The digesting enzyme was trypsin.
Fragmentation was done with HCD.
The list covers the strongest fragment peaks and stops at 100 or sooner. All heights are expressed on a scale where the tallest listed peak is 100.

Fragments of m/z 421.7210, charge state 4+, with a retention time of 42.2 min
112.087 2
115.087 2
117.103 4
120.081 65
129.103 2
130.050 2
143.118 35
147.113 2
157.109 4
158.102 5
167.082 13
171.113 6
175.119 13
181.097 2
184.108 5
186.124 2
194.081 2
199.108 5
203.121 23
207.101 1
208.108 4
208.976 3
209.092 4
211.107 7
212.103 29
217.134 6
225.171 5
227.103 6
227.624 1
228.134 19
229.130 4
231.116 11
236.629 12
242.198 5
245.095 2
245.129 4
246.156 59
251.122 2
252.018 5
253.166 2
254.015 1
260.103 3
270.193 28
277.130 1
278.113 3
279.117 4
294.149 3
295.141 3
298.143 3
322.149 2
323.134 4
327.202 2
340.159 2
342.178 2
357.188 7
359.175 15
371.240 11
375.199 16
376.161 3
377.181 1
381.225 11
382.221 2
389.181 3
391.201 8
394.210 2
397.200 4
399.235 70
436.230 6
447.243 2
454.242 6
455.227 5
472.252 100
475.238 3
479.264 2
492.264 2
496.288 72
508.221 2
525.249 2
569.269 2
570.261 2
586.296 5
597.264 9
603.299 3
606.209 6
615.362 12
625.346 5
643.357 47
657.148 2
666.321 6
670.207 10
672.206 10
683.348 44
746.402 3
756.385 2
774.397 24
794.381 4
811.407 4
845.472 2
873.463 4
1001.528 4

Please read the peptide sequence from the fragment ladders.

A neutral mass of 1682.855 Da follows from the precursor at m/z 421.7210 with charge 4+.

Stepping through the y ions from the C-terminus, beginning from water plus a proton (19.018):
y1 175.119: +156.101 = R
y2 246.156: +71.037 = A
y3 375.199: +129.043 = E
y4 472.252: +97.053 = P
y5 586.296: +114.044 = N
y6 683.348: +97.052 = P
y7 811.407: +128.059 = Q
From the last y ion up to MH+: 872.46 = residues left unassigned

With a proton (1.007) as the starting point, the b ladder from the N-terminus reads:
b2 270.193: +269.186 = a gap consistent with L/I + R
b3 399.235: +129.042 = E
b4 496.288: +97.053 = P
b5 643.357: +147.069 = F
b6 774.397: +131.040 = M
b7 873.463: +99.066 = V
b8 1001.528: +128.065 = Q

These singly charged ions give only part of the sequence: [269.186 Da]EPFMVQPNPEAR.

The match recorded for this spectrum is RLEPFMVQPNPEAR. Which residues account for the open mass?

RL weighs 269.185, for the gap of 269.186.
Calculated mass 1682.856 Da; observed 1682.855 Da.

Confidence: 99%
Identified fragments:
112.087	imm. R-NH3
120.081	imm. F
157.109	y1-H2O
175.119	y1
184.108	PN-CO internal
199.108	EP-CO internal
203.121	MV-CO internal
209.092	EP-H2O internal
212.103	PN internal
217.134	PF-CO internal
227.103	EP internal
227.624	y4-H2O++
228.134	VQ internal
229.130	y2-NH3
231.116	MV internal
236.629	y4++
242.198	a2
245.129	PF internal
246.156	y2
251.122	FM-CO internal
253.166	b2-NH3
270.193	b2
279.117	FM internal
342.178	y6++
357.188	y3-H2O
359.175	MVQ internal
371.240	a3
375.199	y3
381.225	b3-H2O
397.200	y7-H2O++
399.235	b3
454.242	y4-H2O
455.227	y4-NH3
472.252	y4
475.238	PFMV internal
479.264	b4-NH3
492.264	b8-H2O++
496.288	b4
569.269	y5-NH3
586.296	y5
603.299	PFMVQ internal
615.362	a5
625.346	b5-H2O
643.357	b5
666.321	y6-NH3
683.348	y6
746.402	a6
756.385	b6-H2O
774.397	b6
794.381	y7-NH3
811.407	y7
845.472	a7
873.463	b7
1001.528	b8